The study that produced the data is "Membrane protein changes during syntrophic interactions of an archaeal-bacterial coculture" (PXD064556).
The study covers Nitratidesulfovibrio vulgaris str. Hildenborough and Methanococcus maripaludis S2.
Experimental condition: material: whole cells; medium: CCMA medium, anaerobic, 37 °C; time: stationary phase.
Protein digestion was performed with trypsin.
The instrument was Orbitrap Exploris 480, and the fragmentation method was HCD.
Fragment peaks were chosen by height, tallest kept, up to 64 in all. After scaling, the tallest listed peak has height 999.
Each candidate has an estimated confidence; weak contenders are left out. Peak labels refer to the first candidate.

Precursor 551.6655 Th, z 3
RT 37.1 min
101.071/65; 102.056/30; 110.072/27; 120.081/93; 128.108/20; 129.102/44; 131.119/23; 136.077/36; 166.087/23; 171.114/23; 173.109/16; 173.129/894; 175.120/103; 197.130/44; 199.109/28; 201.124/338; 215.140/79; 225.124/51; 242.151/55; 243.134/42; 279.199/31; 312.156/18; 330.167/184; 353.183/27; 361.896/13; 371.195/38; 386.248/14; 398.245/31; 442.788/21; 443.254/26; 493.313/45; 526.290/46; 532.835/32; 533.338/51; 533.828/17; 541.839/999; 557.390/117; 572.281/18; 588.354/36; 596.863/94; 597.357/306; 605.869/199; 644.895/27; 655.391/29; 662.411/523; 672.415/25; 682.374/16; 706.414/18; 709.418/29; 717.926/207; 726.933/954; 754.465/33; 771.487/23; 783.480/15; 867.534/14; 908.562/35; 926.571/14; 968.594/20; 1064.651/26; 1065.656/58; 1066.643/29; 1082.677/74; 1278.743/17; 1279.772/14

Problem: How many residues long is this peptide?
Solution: 14 residues in total.

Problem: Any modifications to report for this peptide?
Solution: The answer is no.

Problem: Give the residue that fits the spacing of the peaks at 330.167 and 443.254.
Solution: Measured gap 113.087 versus residue mass 113.084: a match to leucine or isoleucine (L/I).

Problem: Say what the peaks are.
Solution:
m/z 101.071: Imm-Q
m/z 102.056: Imm-E
m/z 171.114: int(PT-28)
m/z 173.129: a2
m/z 175.120: y1
m/z 197.130: int(TI-18)
m/z 199.109: int(PT)
m/z 201.124: b2
m/z 215.140: int(TI)
m/z 225.124: int(LE-18)
m/z 242.151: int(LQ)
m/z 243.134: int(LE)
m/z 279.199: y4(2+)
m/z 312.156: b3-18
m/z 330.167: b3
m/z 353.183: int(ELQ-18)
m/z 371.195: int(ELQ)
m/z 386.248: y6(2+)
m/z 442.788: y7(2+)
m/z 443.254: b4
m/z 493.313: y8(2+)
m/z 526.290: int(PTIVD)
m/z 532.835: y9-18(2+)
m/z 541.839: y9(2+)
m/z 557.390: y4
m/z 596.863: y10-18(2+)
m/z 597.357: y10-17(2+)
m/z 605.869: y10(2+)
m/z 655.391: y5-17
m/z 662.411: y11(2+)
m/z 672.415: y5
m/z 717.926: y12-18(2+)
m/z 726.933: y12(2+)
m/z 754.465: y6-17
m/z 771.487: y6
m/z 783.480: y13(2+)
m/z 968.594: y8-17
m/z 1082.677: y9

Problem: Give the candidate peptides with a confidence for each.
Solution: SLELQPTIVDLIRR
Certainty: very high, 99%
Alternative assignments: none close